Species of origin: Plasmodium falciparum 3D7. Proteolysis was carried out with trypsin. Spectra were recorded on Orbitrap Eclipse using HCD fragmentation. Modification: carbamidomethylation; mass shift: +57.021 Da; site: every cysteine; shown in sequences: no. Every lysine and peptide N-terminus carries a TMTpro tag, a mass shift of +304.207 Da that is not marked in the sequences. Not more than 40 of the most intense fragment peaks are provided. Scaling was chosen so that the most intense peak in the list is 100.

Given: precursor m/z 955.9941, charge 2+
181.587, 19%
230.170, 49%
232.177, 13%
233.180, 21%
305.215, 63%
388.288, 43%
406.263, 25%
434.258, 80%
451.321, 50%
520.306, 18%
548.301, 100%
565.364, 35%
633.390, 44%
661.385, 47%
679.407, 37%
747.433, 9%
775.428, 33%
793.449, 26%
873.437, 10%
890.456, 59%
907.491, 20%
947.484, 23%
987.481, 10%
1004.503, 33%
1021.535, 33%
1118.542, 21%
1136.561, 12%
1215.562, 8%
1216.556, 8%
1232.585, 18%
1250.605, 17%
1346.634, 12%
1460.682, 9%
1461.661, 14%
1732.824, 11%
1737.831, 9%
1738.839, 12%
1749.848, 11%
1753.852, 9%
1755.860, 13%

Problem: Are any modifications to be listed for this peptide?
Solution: No, none.

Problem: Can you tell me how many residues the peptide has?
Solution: Length: 11 residues.

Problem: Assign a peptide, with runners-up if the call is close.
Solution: ENINDNNNNNK
Confidence: near certain

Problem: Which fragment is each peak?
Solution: 305.215 tag ion, 406.263 a1, 434.258 b1, 451.321 y1, 520.306 a2, 548.301 b2, 565.364 y2, 633.390 a3, 661.385 b3, 679.407 y3, 747.433 a4, 775.428 b4, 793.449 y4, 873.437 b5-NH3, 890.456 b5, 907.491 y5, 947.484 precursor-NH3^2, 987.481 b6-NH3, 1004.503 b6, 1021.535 y6, 1118.542 b7, 1136.561 y7, 1215.562 b8-NH3, 1216.556 b8-NH3 isotope, 1232.585 b8, 1250.605 y8, 1346.634 b9, 1460.682 b10